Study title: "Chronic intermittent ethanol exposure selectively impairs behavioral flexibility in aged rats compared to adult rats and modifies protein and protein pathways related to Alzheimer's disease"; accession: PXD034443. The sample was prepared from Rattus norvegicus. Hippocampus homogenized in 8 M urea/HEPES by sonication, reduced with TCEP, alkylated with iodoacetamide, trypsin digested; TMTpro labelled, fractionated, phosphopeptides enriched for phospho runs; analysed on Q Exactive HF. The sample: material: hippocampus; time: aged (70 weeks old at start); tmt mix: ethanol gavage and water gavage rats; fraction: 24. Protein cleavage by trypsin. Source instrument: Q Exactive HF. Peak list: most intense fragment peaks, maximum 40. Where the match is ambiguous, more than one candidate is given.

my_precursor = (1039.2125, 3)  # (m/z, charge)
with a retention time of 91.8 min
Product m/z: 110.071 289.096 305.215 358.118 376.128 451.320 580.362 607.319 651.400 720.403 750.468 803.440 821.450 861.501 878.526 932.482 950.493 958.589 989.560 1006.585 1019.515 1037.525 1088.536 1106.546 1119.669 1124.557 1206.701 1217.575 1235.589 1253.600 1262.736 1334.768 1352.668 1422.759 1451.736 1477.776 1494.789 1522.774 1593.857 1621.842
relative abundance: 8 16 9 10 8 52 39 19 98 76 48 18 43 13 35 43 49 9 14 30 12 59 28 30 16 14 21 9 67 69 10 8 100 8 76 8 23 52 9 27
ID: (tmtpro)-GNMITESSEVVAVC(cam)QSLQQVAEK(tmtpro), very strong, 99%
PTMs: a TMTpro tag on the N-terminus, carbamidomethylation on C14 and a TMTpro tag on K23
Chemical formula: C119[13C]14H225N31[15N]4O45S2
Cleavages seen: 20 of 22
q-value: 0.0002
Measured neutral mass: 3114.616 Da
Order not fixed by the main ion series: G1-M3
Identified fragments: 1352.668 (b10); 651.400 (y3); 720.403 (b4); 1451.736 (b11); 1253.600 (b9); 1235.589 (b9-H2O); 1037.525 (b7); 1522.774 (b12); 451.320 (y1); 950.493 (b6); 750.468 (y4); 932.482 (b6-H2O); 821.450 (b5); 580.362 (y2); 878.526 (y5); 1006.585 (y6); 1106.546 (b8-H2O); 1621.842 (b13); 1494.789 (y10); 1206.701 (y8); 607.319 (b3); 803.440 (b5-H2O); 1119.669 (y7); 289.096 (internal C(cam)Q); 1124.557 (b8); 989.560 (y6-NH3); 861.501 (y5-NH3); 1019.515 (b7-H2O); 358.118 (internal C(cam)QS-H2O); 305.215 (intact tag); 1593.857 (y11); 1477.776 (y10-NH3); 376.128 (internal C(cam)QS); 1334.768 (y9)